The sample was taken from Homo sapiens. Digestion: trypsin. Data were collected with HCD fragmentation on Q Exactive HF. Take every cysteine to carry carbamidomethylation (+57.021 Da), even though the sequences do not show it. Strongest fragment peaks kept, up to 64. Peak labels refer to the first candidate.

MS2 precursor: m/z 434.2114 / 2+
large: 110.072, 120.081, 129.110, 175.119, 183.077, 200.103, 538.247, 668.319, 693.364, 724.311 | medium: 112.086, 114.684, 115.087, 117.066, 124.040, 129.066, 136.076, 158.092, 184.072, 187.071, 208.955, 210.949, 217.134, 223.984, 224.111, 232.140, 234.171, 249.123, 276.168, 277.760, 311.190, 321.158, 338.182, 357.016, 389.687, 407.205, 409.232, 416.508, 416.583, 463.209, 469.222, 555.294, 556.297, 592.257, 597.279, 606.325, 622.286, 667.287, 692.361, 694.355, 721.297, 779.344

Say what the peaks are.
y1 175.119 | y5 668.319 | b2 200.103 | b2-NH3 183.077 | y4 597.279 | y1-NH3 158.092 | y3 469.222 | y6-NH3 779.344 | imm Y 136.076 | y2 338.182 | imm R-NH3 112.086 | y2-NH3 321.158

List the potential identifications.
AQAQMYR
Reliability: near certain, 99%

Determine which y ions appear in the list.
y1, y2, y3, y4 and y5.

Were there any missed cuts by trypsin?
Zero missed sites.

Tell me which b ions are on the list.
b2.

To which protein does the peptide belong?
AP-2 complex subunit alpha-1 (AP2A1, O95782), residues 949 to 955.